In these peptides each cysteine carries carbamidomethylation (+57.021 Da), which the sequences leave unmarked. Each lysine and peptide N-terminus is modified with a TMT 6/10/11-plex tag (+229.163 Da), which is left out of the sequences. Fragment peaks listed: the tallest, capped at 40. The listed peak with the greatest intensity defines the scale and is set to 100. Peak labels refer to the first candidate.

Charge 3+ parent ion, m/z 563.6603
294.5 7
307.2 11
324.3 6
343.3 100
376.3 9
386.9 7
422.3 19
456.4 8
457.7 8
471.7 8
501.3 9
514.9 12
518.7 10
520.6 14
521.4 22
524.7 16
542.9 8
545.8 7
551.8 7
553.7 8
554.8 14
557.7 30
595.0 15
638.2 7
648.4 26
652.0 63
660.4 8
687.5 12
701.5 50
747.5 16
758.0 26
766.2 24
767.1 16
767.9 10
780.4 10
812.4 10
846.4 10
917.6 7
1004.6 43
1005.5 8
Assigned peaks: y4 501.3 | y5 +F 648.4 | y6 +V 747.5 | y8 +GL 917.6 | y9 +S 1004.6 | b4^2 343.3 | b5^2 +S 386.9 | b7^2 +GL 471.7 | b8^2 +V 521.4 | b9^2 +F 595.0 | b10^2 +N 652.0 | b11^2 +V 701.5 | b12^2 +L 758.0 | b2-NH3 456.4 | prec-H2O^3 557.7 | y9 M+1 1005.5
Candidate sequences: {"SRPDSGLVFNVLR": 0.99}
Formula: C72[13C]4H126N21[15N]O21 | Calculated monoisotopic mass: 1687.9572 Da | Precursor mass error: +1.1 ppm | Matched intensity: 63% | From protein: Semaphorin-4D (SEMA4D, Q92854) | Species: Homo sapiens | Termini: one end was not made by the enzyme

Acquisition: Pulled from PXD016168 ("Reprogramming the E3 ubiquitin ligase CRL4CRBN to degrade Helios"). The sample was taken from Homo sapiens. Sample conditions: run type: fraction series; strain: Jurkat; material: cells; health: T-cell acute lymphoblastic leukemia cell line; time: 4 hours; tmt channels: vehicle (DMSO) x3, ALV1 1 µM, ALV2 1 µM; fraction: 1. The digestion used trypsin. Precursors were fragmented using CID; instrument: Orbitrap Fusion Lumos. Fragment masses are of low resolution, good to about 0.5 m/z.